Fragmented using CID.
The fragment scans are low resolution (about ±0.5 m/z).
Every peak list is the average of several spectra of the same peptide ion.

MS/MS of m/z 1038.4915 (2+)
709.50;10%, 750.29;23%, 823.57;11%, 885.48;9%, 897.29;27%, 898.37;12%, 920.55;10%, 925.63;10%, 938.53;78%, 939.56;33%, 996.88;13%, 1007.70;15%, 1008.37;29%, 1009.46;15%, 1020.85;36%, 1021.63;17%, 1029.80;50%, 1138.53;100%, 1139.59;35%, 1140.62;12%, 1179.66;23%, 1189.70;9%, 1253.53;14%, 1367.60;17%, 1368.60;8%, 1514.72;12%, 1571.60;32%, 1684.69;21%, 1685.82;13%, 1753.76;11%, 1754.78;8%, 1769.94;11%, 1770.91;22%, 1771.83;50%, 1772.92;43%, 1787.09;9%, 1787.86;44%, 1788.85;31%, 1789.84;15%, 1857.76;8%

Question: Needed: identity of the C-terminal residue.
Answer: Arginine (R).

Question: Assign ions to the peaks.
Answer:
b4 709.50
y7 750.29
b5 823.57
y8 897.29
y8 isotope 898.37
b6-H2O 920.55
b6 938.53
b6 isotope 939.56
y9-NH3 1008.37
y9-NH3 isotope 1009.46
p-H2O++ 1029.80
y10 1138.53
y10 isotope 1139.59
b8 1179.66
y11 1253.53
y12 1367.60
y12 isotope 1368.60
y13 1514.72
y14 1571.60
y15 1684.69
y15 isotope 1685.82
b13-NH3 1770.91
b13 1787.86
b13 isotope 1788.85

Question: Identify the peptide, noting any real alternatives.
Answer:
- [iTRAQ8plex]-SLGFNDIQFGC[Carbamidomethyl]EDGGR: very strong

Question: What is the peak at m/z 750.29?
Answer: You are looking at y7 at m/z 750.29, which corresponds to the last 7 residues (GCEDGGR), charge 1+.

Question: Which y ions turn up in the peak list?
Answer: y7, y8, y10, y11, y12, y13, y14 and y15.

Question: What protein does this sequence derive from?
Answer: Methylthioalkylmalate synthase 1, chloroplastic (MAM1, Q9FG67), residues 220 to 235.

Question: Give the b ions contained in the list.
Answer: b4, b5, b6, b8 and b13.